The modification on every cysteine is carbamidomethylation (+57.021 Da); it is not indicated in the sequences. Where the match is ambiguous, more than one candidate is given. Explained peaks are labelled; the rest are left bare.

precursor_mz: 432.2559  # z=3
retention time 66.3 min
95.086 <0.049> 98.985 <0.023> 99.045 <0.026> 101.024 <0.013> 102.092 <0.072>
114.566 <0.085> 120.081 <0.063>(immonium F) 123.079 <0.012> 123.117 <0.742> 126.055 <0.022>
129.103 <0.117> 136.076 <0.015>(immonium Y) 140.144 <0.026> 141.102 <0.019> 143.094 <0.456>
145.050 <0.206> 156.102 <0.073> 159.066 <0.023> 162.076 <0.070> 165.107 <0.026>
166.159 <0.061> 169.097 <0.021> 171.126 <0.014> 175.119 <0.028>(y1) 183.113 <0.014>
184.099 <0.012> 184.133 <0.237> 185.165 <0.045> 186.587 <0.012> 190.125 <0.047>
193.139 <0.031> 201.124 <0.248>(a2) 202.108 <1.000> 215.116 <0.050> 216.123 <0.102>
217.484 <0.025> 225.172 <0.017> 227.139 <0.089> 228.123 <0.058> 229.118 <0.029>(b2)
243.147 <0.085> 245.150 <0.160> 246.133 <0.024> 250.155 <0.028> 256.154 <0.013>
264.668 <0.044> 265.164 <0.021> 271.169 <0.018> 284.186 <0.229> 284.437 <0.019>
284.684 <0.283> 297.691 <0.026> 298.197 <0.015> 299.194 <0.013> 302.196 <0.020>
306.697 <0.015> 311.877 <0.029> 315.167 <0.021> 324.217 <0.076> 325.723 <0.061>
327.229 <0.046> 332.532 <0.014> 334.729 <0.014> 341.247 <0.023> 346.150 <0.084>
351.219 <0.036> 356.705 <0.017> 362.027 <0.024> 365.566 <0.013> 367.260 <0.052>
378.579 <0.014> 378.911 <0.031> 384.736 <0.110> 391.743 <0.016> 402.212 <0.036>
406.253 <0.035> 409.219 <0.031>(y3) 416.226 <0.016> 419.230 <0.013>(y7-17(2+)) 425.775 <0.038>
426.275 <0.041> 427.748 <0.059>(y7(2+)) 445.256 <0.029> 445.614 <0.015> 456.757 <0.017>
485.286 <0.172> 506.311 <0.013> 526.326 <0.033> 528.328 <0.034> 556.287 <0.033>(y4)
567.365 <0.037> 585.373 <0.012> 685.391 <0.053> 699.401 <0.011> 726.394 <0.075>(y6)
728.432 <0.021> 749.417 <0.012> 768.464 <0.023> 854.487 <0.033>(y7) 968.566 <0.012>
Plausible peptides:
- DILVKGIFYAR [90%]
PTMs: none
Monoisotopic mass: 1293.7445 Da
Mass error: +1.1 ppm
Backbone bonds with an ion: 6 of 10
Protein: Manganese stabilising protein (PsbO, D8LG03)
Organism: Ectocarpus siliculosus
Stretches of unproven order: D1-I2, L3-V4, G6-I7, Y9-A10

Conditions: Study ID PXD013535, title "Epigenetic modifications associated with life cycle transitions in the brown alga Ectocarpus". Source organism: Ectocarpus siliculosus. Conditions of this sample: strain: Ec32; material: histones from isolated nuclei; extract: acid-extracted histones, SDS-PAGE gel band, protease digest. The protease used was trypsin. Instrument: Q Exactive HF-X, HCD.